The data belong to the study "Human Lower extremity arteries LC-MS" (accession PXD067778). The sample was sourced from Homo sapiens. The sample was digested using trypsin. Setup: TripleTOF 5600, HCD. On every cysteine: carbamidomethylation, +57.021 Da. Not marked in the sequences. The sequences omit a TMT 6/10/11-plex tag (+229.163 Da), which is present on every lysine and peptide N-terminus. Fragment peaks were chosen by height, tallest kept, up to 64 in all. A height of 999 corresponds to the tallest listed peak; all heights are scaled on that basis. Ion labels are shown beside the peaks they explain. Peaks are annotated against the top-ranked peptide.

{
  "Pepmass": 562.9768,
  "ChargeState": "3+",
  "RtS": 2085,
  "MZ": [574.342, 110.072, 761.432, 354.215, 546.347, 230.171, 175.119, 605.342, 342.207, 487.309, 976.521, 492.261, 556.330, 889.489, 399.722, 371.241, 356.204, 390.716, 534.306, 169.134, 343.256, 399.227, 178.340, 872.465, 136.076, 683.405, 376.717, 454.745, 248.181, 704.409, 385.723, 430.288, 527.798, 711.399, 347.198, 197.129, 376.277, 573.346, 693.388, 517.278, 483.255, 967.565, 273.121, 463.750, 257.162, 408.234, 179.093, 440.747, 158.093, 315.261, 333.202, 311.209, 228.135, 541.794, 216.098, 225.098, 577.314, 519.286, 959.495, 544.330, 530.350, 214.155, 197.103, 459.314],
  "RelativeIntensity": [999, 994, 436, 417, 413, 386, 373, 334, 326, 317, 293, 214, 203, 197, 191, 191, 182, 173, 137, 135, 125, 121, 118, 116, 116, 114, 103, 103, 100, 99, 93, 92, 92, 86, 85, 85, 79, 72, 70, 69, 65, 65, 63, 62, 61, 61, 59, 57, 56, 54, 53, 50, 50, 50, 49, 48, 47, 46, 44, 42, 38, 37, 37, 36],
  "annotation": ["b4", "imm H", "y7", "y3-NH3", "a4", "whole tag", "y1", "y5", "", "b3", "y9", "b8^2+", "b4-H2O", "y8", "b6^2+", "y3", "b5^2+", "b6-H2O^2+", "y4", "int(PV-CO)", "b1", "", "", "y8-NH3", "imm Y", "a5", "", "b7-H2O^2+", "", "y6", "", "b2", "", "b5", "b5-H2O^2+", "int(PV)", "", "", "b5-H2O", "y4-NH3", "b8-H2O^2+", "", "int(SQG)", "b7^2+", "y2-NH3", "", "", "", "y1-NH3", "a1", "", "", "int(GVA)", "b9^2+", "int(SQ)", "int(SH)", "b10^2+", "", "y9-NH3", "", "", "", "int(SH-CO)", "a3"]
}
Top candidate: LSGSHSQGVAYPVR 99%
Elemental formula: C71[13C]4H120N21[15N]O22
Theoretical neutral mass: 1685.9052 Da
Bonds covered: 12 of 13
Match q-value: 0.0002
Protein match: Basement membrane-specific heparan sulfate proteoglycan core protein (HSPG2, P98160)
Position in protein: 2524-2537
Protein's organism: Homo sapiens
Observed mass: 1685.909 Da
Order not fixed by the main ion series: P12-V13